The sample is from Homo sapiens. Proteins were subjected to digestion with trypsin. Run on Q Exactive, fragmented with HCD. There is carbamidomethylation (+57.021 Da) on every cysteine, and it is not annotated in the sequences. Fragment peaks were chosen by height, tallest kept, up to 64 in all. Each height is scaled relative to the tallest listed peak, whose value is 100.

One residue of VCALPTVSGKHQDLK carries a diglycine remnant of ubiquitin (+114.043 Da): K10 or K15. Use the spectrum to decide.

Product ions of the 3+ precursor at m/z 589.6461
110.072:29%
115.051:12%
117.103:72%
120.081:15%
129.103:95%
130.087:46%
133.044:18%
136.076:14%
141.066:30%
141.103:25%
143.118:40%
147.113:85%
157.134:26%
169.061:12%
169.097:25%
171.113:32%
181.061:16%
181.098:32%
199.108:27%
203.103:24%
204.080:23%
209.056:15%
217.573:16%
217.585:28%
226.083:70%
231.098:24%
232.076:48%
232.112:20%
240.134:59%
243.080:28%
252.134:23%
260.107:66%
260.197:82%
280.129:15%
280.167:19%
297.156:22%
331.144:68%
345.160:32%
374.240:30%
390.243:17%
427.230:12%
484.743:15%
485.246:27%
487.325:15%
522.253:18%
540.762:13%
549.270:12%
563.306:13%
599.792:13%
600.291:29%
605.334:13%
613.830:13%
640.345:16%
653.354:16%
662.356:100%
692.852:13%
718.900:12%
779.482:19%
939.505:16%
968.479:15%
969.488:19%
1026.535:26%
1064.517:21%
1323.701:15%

K10 accounts for y1 at 147.113, y2 at 260.197 and y5 at 640.345, which K15 cannot do. The site is K10: VCALPTVSGK(+114.04)HQDLK.

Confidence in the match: 0.99
Assignments: 110.072 -> immonium H | 129.103 -> y1-18 | 130.087 -> y1-17 | 133.044 -> immonium C(cam) | 147.113 -> y1 | 232.112 -> a2 | 260.107 -> b2 | 260.197 -> y2 | 331.144 -> b3 | 345.160 -> int(CAL) | 563.306 -> y9(2+) | 613.830 -> y10(2+) | 640.345 -> y5 | 653.354 -> y11-18(2+) | 662.356 -> y11(2+) | 718.900 -> y12(2+) | 939.505 -> y7 | 1026.535 -> y8 | 1323.701 -> y11